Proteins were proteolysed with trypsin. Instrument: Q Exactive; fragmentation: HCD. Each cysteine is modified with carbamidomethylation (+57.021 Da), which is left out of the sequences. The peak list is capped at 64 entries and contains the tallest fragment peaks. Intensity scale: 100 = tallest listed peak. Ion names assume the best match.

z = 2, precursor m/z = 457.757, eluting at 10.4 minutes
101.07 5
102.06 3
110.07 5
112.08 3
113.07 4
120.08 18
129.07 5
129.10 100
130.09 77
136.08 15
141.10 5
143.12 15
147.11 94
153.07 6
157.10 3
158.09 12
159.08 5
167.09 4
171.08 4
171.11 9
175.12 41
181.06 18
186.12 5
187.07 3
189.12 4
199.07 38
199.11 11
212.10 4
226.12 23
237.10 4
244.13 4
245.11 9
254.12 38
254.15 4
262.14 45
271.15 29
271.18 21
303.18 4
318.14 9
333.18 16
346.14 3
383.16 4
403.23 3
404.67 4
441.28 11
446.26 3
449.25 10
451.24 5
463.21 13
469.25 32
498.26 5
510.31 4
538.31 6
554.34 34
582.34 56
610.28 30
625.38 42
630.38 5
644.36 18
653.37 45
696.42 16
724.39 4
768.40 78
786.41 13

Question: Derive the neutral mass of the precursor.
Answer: Evaluating 2 × (m/z − 1.00728) gives 913.499 Da.

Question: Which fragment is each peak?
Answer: 147.11 y(1) +K; 262.14 y(2) +D; 333.18 y(3) +A; 446.26 y(4) +L; 644.36 y(6) +PT; 271.15 b(2) +NR; 469.25 b(4) +PT; 582.34 b(5) +L; 653.37 b(6) +A; 768.40 b(7) +D; 129.10 y(1)-H2O; 130.09 y(1)-NH3; 244.13 y(2)-H2O; 245.11 y(2)-NH3; 254.12 b(2)-NH3; 451.24 b(4)-H2O; 554.34 a(5); 625.38 a(6); 449.25 precursor-NH3(2+); 159.08 int. AD-CO; 171.11 int. PT-CO; 187.07 int. AD; 199.11 int. PT; 498.26 int. PTLAD

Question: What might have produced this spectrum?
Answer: {"NRPTLADK": 0.99}